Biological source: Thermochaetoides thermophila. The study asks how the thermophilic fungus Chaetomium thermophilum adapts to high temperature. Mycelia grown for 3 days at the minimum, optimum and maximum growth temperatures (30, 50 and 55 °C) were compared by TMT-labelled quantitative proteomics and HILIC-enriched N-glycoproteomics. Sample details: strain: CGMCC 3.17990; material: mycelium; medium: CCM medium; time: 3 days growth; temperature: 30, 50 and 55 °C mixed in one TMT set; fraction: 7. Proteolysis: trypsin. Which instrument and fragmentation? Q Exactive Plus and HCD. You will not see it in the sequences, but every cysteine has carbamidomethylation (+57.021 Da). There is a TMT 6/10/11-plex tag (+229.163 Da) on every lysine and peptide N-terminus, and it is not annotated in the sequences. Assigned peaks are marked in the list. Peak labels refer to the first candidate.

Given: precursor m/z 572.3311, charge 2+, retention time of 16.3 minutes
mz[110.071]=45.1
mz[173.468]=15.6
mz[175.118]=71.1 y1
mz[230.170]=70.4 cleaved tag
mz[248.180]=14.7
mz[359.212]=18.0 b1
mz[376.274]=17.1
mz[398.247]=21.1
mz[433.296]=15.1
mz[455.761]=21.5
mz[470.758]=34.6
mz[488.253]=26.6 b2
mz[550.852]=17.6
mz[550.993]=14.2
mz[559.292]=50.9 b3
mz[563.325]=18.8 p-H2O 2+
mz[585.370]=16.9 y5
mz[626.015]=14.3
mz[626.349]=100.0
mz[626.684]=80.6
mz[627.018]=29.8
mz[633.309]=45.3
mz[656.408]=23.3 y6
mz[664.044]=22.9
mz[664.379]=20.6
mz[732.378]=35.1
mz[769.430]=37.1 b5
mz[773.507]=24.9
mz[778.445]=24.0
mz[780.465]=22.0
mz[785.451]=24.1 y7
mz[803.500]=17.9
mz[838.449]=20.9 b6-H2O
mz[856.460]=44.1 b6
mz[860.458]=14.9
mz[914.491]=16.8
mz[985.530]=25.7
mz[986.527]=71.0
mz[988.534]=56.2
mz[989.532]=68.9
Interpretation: EEAPLSIR (confident, 99%)
Elemental formula: C47[13C]4H87N12[15N]O16; Monoisotopic mass: 1142.6498 Da; Precursor mass error: -1.9 ppm; Intensity explained: 32%; Cleavages seen: 6 of 7; Protein: Flap endonuclease 1 (CTHT_0016650, G0S2B5); Position in protein: 12-19; Protein's organism: Chaetomium thermophilum; Order taken from the database: P4-L5